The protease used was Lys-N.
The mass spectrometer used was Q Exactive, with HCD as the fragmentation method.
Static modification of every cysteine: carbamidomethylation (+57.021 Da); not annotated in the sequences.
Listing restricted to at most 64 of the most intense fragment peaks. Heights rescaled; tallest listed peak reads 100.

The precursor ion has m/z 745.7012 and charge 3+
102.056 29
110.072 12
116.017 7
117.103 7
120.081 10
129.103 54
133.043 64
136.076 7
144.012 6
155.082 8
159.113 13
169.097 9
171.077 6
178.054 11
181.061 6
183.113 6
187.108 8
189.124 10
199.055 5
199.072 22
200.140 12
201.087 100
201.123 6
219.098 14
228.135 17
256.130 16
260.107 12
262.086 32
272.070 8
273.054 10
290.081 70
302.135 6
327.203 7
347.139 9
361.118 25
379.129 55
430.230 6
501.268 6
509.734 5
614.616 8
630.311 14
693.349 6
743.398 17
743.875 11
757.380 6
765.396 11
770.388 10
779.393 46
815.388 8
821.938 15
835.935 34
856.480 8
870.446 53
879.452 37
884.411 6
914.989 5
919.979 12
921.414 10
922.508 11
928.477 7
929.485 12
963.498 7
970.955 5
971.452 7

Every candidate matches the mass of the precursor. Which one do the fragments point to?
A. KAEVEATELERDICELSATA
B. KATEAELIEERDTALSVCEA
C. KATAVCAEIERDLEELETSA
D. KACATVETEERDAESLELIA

Candidate B, KATEAELIEERDTALSVCEA. Matched b and y fragment ions: 1 for A, 13 for B, 1 for C and 1 for D.

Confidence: near certain, 99%
Annotated peaks: {"y2 +EA": 219.098, "y3 +C": 379.129, "b2 +KA": 200.140, "b4 +TE": 430.230, "b5 +A": 501.268, "b6 +E": 630.311, "b7 +L": 743.398, "b8 +I": 856.480, "b12^2": 693.349, "b13^2 +T": 743.875, "b14^2 +A": 779.393, "b15^2 +L": 835.935, "b16^2 +S": 879.452, "y2-H2O": 201.087, "y3-H2O": 361.118, "b2-NH3": 183.113, "b14-H2O^2": 770.388, "b16-H2O^2": 870.446, "b17-H2O^2": 919.979, "internal SV-CO": 159.113, "internal SV-H2O": 169.097, "internal SV": 187.108, "internal LS": 201.123, "internal VC": 260.107, "internal CE-CO": 262.086, "internal CE-H2O": 272.070, "internal CE": 290.081, "internal ATE": 302.135, "internal SVC": 347.139, "imm(E)": 102.056, "imm(C(cam))": 133.043}